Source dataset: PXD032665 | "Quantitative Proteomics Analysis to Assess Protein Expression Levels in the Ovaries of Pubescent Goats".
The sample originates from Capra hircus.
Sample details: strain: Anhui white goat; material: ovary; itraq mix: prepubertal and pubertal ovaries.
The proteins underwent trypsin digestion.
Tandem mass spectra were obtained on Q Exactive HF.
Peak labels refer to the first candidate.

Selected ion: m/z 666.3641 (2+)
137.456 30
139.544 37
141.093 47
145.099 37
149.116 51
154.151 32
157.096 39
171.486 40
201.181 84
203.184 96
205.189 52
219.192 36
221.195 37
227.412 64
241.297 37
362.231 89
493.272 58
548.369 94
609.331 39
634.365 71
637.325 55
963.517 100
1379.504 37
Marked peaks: 548.369 -> y(2) +PK[+304.2054], 362.231 -> b(1) +[+304.2054]-G, 493.272 -> b(2) +M, 637.325 -> b(4) +GS, 609.331 -> a(4), 634.365 -> precursor-CH4SO++
Candidate peptides:
1. [+304.2054]-GMGSM[+15.9949]PK[+304.2054] (98%)
Calculated monoisotopic mass: 1330.7199 Da | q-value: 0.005 | Measured neutral mass: 1330.714 Da | Order not fixed by the main ion series: G3-S4, P6-K7